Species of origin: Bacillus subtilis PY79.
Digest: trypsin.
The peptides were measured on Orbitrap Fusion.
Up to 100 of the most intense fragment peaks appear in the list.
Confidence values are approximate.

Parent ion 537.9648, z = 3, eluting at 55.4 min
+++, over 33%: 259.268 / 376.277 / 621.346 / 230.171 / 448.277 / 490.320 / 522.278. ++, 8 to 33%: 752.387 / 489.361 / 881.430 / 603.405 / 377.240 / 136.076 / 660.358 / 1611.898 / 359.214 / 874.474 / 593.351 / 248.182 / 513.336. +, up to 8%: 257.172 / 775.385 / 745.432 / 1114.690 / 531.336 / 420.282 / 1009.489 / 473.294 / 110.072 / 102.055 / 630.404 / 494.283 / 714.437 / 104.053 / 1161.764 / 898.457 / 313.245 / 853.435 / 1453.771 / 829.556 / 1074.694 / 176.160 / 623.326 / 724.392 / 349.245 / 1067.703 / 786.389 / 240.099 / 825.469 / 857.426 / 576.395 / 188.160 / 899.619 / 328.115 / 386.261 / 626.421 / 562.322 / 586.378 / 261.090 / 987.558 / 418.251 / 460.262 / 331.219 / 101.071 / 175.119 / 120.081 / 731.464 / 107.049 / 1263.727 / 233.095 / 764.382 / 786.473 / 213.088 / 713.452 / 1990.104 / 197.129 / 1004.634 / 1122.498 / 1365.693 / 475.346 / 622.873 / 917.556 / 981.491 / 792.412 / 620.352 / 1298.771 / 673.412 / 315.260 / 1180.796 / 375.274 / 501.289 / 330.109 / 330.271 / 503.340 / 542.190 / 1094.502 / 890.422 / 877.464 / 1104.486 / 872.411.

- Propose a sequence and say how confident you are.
  [TMT6plex]-EYVMEQLNK[TMT6plex]
P(correct): 0.99

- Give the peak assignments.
  376.28 is y1; 621.35 is b3; 230.17 is intact tag; 490.32 is y2; 522.28 is b2; 752.39 is b4; 881.43 is b5; 603.41 is y3; 136.08 is immonium Y; 359.21 is b1; 593.35 is a3; 1009.49 is b6; 473.29 is y2-NH3; 102.06 is immonium E; 494.28 is a2; 714.44 is y4-NH3; 104.05 is immonium M; 853.44 is a5; 724.39 is a4; 586.38 is y3-NH3; 331.22 is a1; 101.07 is immonium Q; 731.46 is y4; 713.45 is y4-H2O; 981.49 is a6

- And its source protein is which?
  Spore cortex-lytic enzyme (sleB, P50739), residues 106 to 114.

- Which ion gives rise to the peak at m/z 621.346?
  The m/z 621.346 peak is b3, meaning the first 3 residues (EYV), charge 1+.

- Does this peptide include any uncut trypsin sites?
  None.

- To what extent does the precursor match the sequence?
  Taking 537.9654 as the calculated m/z, the error equals -1.1 ppm.